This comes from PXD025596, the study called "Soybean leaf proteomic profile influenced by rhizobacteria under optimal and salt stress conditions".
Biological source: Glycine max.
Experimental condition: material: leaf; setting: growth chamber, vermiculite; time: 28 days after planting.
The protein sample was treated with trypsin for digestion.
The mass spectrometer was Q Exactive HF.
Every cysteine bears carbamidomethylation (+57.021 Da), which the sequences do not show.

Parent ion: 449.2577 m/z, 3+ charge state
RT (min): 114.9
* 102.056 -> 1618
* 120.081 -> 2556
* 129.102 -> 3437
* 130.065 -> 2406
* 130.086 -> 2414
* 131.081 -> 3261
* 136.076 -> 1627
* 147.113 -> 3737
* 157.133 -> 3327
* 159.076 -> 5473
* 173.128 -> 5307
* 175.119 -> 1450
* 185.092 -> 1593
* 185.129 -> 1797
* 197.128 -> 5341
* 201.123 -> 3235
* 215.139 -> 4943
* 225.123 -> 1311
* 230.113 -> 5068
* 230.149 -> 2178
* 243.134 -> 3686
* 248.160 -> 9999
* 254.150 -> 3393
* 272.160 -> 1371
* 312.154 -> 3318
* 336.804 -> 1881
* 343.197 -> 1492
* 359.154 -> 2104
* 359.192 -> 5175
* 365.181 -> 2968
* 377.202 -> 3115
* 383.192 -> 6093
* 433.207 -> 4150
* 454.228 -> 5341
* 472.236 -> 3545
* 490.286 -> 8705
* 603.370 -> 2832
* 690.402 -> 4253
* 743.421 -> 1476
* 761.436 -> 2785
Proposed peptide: ELSAAIASILETK
Confidence in the match: 99%
Mods: none
Elemental formula: C59H104N14O21
Error: +0.9 ppm
Backbone bonds with an ion: 9 of 12
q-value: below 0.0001
Order taken from the database: E1-L2, S3-A5
Annotated peaks:
102.056: a1
129.102: y1-H2O
130.086: y1-NH3
131.081: int. SA-CO
147.113: y1
157.133: int. AI-CO
159.076: int. SA
173.128: int. LS-CO
185.129: int. AI
201.123: int. LS
215.139: a2
225.123: b2-H2O
230.113: int. SAA
230.149: y2-H2O
243.134: b2
248.160: y2
254.150: int. LSA-H2O
272.160: int. LSA
312.154: b3-H2O
343.197: int. LSAA
359.192: y3-H2O
377.202: y3
383.192: b4-H2O
454.228: b5-H2O
472.236: b5
490.286: y4
603.370: y5
690.402: y6
743.421: y7-H2O
761.436: y7